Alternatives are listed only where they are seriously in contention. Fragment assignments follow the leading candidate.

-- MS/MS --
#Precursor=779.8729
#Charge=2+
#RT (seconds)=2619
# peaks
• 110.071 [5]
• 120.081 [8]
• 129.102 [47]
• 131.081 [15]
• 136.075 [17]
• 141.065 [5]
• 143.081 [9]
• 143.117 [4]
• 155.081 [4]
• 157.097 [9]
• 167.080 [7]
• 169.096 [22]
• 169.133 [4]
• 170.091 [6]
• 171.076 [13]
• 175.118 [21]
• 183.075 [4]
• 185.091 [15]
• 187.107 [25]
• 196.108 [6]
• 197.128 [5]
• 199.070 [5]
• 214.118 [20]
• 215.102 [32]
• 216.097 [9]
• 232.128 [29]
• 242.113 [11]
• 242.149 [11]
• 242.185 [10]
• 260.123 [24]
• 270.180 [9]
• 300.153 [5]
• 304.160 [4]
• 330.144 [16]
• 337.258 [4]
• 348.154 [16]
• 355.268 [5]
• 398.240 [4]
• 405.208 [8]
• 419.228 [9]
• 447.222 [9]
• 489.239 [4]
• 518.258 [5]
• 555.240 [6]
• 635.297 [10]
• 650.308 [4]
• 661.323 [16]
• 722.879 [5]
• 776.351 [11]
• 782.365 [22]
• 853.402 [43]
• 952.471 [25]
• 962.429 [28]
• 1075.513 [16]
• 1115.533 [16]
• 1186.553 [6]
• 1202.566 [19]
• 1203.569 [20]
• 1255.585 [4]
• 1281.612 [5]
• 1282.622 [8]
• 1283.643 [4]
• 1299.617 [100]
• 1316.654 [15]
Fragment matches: {"imm. F": 120.081, "a1": 131.081, "imm. Y": 136.075, "int. PS-CO": 157.097, "int. PS-H2O": 167.080, "y1": 175.118, "int. PS": 185.091, "a2": 232.128, "b2-H2O": 242.113, "b2": 260.123, "y2": 304.160, "int. PSY-H2O": 330.144, "int. PSY": 348.154, "y3": 405.208, "int. VAFT": 419.228, "int. PSYV": 447.222, "int. PSYVA": 518.258, "y5": 635.297, "y11(2+)": 650.308, "y6": 782.365, "y7": 853.402, "y8": 952.471, "y9": 1115.533, "y10": 1202.566, "y10 13C": 1203.569, "b11": 1255.585, "y11-H2O": 1281.612, "y11": 1299.617}
Hits: {"[Carbamidomethyl]-TTPSYVAFTETER": 0.65, "another sequence or form": 0.35}
Measured neutral mass: 1557.731 Da

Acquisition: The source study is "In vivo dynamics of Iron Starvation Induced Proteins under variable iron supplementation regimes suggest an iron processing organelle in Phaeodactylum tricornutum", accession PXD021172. Taxon: Phaeodactylum tricornutum. Sample details: material: cells. Protease used: trypsin. MS instrument: Q Exactive Plus.